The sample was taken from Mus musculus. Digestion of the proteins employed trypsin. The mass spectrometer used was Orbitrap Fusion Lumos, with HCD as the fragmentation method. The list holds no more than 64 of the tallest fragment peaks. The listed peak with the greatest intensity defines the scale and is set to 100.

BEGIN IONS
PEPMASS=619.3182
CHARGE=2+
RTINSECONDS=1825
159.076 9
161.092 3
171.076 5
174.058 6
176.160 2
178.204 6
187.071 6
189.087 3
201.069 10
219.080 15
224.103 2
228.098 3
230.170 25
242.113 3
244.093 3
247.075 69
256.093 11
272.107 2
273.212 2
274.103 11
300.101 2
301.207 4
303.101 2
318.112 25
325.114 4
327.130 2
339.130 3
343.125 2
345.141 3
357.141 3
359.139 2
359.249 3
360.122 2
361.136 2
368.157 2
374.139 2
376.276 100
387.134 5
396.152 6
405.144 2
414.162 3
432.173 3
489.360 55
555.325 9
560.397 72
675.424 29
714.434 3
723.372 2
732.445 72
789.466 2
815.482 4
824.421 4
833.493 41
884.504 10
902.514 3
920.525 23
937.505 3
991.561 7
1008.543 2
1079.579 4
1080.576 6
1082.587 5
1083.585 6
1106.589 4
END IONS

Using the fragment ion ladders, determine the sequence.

The precursor is at m/z 619.3182, its charge is 2+, and its neutral mass is 1236.622 Da.

In the y series, reading runs from the C-terminus and begins at water plus a proton (19.018):
y1 376.276: +357.258 = K(+229.16)
y2 489.360: +113.084 = L/I
y3 560.397: +71.037 = A
y4 675.424: +115.027 = D
y5 732.445: +57.021 = G
y6 833.493: +101.048 = T
y7 920.525: +87.032 = S
y8 991.561: +71.036 = A
y9 1106.589: +115.028 = D
End of the y ladder to MH+: 131.04 = M

Start at 1.007 (a proton) and follow the b series from the N-terminus:
b2 247.075: +246.068 = a gap that could be D + M
b3 318.112: +71.037 = A
b4 405.144: +87.032 = S

The matching peptide is MDASTGDAIK(tmt); 1236.622 Da is its calculated mass. Caveat: nothing in these steps tells L from I.

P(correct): 99%
Marked peaks: 376.276 (y1+), 560.397 (y3+), 732.445 (y5+), 247.075 (b2+), 489.360 (y2+), 833.493 (y6+), 675.424 (y4+), 318.112 (b3+), 230.170 (cleaved tag), 920.525 (y7+), 219.080 (a2+), 274.103 (internal-DAS), 256.093 (internal-DAS-H2O), 159.076 (internal-AS), 991.561 (y8+), 187.071 (internal-DA), 387.134 (b4-H2O+), 171.076 (internal-ST-H2O), 1106.589 (y9+), 815.482 (y6-H2O+), 345.141 (internal-TGDA), 902.514 (y7-H2O+), 244.093 (internal-GDA), 189.087 (internal-ST), 714.434 (y5-H2O+), 359.249 (y1-NH3+), 161.092 (internal-ST-CO), 361.136 (internal-STGD), 405.144 (b4+), 300.101 (b3-H2O+)